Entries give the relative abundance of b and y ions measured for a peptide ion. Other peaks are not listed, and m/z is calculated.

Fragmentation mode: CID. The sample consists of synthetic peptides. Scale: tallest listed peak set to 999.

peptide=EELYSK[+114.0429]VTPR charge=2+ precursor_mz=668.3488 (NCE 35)
259.092 110 b(2)
272.172 599 y(2)
357.716 30 y(5)(2+)
372.177 190 b(3)
373.219 789 y(3)
401.233 100 y(6)(2+)
472.288 470 y(4)
482.764 200 y(7)(2+)
535.240 140 b(4)
539.306 390 y(8)(2+)
581.293 20 b(9)(2+)
603.828 150 y(9)(2+)
622.272 90 b(5)
714.426 220 y(5)
801.458 999 y(6)
864.410 120 b(6)
963.478 250 b(7)
964.521 500 y(7)
1064.526 340 b(8)
1077.605 110 y(8)
1161.579 130 b(9)

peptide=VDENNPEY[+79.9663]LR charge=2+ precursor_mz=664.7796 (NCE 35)
215.103 60 b(2)
288.203 130 y(2)
344.145 30 b(3)
379.168 60 y(5)(2+)
436.189 20 y(6)(2+)
458.188 70 b(4)
493.211 20 y(7)(2+)
531.233 140 y(3)
557.732 290 y(8)(2+)
572.231 330 b(5)
615.245 110 y(9)(2+)
757.328 999 y(5)
798.326 30 b(7)
871.371 230 y(6)
985.414 130 y(7)
1041.356 60 b(8)
1114.456 100 y(8)
1154.440 30 b(9)

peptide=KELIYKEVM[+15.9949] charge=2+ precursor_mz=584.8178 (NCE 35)
166.053 64 y(1)
242.660 26 b(4)(2+)
258.145 192 b(2)
265.122 154 y(2)
324.192 26 b(5)(2+)
343.165 26 y(5)(2+)
371.229 205 b(3)
394.164 38 y(3)
452.761 115 b(7)(2+)
456.249 90 y(7)(2+)
484.313 410 b(4)
502.295 307 b(8)(2+)
520.770 141 y(8)(2+)
522.259 359 y(4)
647.376 230 b(5)
685.323 999 y(5)
775.471 154 b(6)
798.407 487 y(6)
904.514 141 b(7)
911.491 743 y(7)
1003.582 525 b(8)
1040.533 589 y(8)

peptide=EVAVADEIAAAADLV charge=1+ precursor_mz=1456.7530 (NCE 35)
630.346 10 y(7)
827.415 60 b(8)
898.452 100 b(9)
969.489 220 b(10)
1040.526 410 b(11)
1111.563 360 b(12)
1226.590 320 b(13)
1228.642 20 y(13)
1339.674 999 b(14)